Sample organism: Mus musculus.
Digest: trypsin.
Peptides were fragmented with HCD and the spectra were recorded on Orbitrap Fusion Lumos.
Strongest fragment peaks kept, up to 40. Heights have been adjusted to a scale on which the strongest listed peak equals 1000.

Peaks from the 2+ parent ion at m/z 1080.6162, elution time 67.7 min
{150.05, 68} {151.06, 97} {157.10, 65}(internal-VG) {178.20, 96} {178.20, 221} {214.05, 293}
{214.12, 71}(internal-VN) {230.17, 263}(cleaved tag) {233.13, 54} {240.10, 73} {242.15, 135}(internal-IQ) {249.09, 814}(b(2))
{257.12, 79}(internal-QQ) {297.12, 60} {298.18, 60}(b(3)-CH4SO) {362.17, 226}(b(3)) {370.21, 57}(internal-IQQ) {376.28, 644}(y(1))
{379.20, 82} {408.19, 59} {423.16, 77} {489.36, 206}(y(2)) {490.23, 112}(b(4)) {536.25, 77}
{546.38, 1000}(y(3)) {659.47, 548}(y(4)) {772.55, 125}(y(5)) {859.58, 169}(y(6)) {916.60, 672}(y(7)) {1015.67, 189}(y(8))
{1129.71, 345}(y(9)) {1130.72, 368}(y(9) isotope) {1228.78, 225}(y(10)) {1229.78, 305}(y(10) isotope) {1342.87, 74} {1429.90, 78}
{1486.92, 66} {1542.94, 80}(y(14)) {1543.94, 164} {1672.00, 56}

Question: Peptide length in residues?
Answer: It has 19 residues.

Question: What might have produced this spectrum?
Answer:
- TM(+15.99)IQQGGSIVNVGSIIGLK(+229.16): 0.99